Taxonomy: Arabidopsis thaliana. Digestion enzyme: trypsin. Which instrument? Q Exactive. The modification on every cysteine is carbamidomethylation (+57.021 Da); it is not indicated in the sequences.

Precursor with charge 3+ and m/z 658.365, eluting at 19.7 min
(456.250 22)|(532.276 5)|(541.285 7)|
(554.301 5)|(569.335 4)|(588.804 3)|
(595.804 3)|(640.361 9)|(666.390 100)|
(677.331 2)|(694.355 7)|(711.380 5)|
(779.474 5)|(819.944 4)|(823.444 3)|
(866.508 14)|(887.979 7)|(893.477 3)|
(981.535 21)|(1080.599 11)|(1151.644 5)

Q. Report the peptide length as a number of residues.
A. 18 residues.

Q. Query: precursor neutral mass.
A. It is 1972.073 Da, since (m/z − 1.00728) × 3 gives that value.

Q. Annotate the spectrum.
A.
y4+: 456.250
y5+: 569.335
y6+: 666.390
y7+: 779.474
y8+: 866.508
y9+: 981.535
y10+: 1080.599
y11+: 1151.644
y12++: 640.361
y16++: 887.979
b6+: 694.355
b8+: 893.477
b10++: 554.301
b6-NH3+: 677.331
b11-H2O++: 588.804

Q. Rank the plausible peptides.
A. VVHTEQKAVDSLPLPRPS, probability 0.99

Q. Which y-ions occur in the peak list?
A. y4, y5, y6, y7, y8, y9, y10, y11, y12 and y16.

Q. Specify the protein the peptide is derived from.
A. Flocculation protein (DUF1296) (At3g07660, Q0WUY5), residues 208 to 225; number of other genes with the same peptide: 3.

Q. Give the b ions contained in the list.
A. b6, b8 and b10.